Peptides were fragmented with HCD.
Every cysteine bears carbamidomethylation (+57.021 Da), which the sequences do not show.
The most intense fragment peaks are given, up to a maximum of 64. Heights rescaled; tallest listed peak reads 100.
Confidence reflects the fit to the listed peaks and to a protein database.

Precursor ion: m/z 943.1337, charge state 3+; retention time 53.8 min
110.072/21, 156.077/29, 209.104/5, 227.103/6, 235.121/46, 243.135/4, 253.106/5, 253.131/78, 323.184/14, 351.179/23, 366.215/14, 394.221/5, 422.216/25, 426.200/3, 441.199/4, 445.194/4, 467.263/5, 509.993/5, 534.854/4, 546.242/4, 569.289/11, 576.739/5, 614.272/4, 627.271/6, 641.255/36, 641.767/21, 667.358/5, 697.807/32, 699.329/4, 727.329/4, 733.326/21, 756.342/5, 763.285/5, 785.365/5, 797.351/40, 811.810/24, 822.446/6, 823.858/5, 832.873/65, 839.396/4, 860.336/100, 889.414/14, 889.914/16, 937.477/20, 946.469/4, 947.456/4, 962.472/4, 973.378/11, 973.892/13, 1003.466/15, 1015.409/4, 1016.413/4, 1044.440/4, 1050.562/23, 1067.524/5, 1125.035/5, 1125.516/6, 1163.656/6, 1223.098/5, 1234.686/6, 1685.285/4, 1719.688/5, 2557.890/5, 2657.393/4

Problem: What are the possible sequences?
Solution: AAAHAFESN[Deamidated]DHELAQAIIDGANITLPH, almost certain

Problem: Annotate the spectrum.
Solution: 156.077 y1 | 253.131 y2 | 366.215 y3 | 467.263 y4 | 822.446 y8 | 937.477 y9 | 1050.562 y10 | 1163.656 y11 | 1234.686 y12 | 351.179 b4 | 422.216 b5 | 569.289 b6 | 785.365 b8 | 1015.409 b10 | 576.739 b11(2+) | 641.255 b12(2+) | 697.807 b13(2+) | 733.326 b14(2+) | 797.351 b15(2+) | 832.873 b16(2+) | 889.414 b17(2+) | 1003.466 b19(2+) | 235.121 y2-H2O | 823.858 b16-H2O(2+) | 323.184 a4 | 394.221 a5 | 209.104 int(AH) | 243.135 int(EL) | 110.072 imm. H | 889.914 b17(2+) isotope | 1016.413 b10 isotope